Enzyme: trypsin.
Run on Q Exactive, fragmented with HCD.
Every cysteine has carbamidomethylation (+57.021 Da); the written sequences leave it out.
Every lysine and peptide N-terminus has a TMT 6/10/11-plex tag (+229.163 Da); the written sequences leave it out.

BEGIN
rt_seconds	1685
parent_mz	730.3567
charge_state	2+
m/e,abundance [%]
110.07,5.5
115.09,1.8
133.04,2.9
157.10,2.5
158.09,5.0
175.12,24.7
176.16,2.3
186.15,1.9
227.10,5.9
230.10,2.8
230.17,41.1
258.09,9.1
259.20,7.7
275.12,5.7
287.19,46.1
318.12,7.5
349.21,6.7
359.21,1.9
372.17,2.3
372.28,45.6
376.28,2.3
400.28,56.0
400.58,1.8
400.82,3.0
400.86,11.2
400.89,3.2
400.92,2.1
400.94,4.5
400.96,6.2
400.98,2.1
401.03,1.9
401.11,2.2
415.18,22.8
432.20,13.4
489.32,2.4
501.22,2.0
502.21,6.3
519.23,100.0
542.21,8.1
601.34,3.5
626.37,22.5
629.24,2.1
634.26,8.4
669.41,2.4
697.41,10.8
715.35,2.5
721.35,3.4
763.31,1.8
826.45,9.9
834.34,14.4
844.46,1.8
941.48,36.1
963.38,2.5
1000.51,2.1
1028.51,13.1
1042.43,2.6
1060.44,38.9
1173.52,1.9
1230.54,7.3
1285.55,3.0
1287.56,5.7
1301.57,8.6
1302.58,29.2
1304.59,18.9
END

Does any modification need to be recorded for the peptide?
No modifications to list.

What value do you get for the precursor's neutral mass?
Mass (neutral) 1458.699 Da, computed as (m/z − 1.00728) × 2.

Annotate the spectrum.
{"519.23": "y4", "400.28": "b2", "287.19": "b1", "372.28": "a2", "230.17": "whole tag", "1060.44": "y9", "941.48": "b7", "175.12": "y1", "415.18": "y3-NH3", "626.37": "b4", "834.34": "y7", "432.20": "y3", "1028.51": "b8", "697.41": "b5", "826.45": "b6", "258.09": "internal PC", "634.26": "y5", "542.21": "internal PEAED", "259.20": "a1", "318.12": "y2-NH3", "502.21": "y4-NH3", "227.10": "internal PE", "158.09": "y1-NH3", "721.35": "parent-H2O^2", "133.04": "imm C(cam)", "230.10": "internal PC-CO", "1042.43": "y9-H2O", "963.38": "y8", "669.41": "a5", "1000.51": "a8", "629.24": "internal PEAEDS", "501.22": "y4-H2O", "1173.52": "y10", "763.31": "y6"}

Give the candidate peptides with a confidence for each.
GLPEAEDSPCR (prob. 0.99)

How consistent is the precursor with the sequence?
Theory gives m/z 730.3561; the error is then +0.9 ppm.

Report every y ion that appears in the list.
y1, y3, y4, y5, y6, y7, y8, y9 and y10.

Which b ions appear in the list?
b1, b2, b4, b5, b6, b7 and b8.